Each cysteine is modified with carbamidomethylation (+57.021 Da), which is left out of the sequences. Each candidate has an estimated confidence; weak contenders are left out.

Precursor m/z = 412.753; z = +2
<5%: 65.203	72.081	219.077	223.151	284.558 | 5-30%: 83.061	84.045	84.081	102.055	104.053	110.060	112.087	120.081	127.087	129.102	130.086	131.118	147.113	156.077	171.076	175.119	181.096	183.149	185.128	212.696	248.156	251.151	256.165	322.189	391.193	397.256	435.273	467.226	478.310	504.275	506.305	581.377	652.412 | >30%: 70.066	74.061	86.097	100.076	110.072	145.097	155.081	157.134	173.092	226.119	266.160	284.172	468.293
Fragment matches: 147.113 y1 +K | 284.172 y2 +H | 397.256 y3 +I | 468.293 y4 +A | 581.377 y5 +L | 652.412 y6 +A | 173.092 b2 +AT | 129.102 y1-H2O | 130.086 y1-NH3 | 266.160 y2-H2O | 155.081 b2-H2O | 226.119 b3-H2O | 145.097 a2 | 157.134 internal-AL-CO | 185.128 internal-AL | 251.151 internal-IH | 256.165 internal-ALA | 322.189 internal-AIH | 435.273 internal-LAIH | 74.061 imm(T) | 84.081 imm(K-NH3) | 86.097 imm(L/I) | 110.072 imm(H)
Candidates, best first:
1. ATALAIHK (prob. 99%)
Mods: none; Explained intensity: 71%; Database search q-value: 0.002; Protein: Formaldehyde-activating enzyme (HYPDE_33638, N0BE50); Observed mass: 823.491 Da; Order not fixed by the main ion series: A1-T2

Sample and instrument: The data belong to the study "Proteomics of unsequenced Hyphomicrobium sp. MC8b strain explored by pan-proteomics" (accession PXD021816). The sample was sourced from Hyphomicrobium sp. MC8b. The sample: strain: MC8b; material: cells; medium: mineral minimal medium; time: exponential phase; genome: PRJEB40967. Digested with trypsin. Which instrument? Q Exactive HF.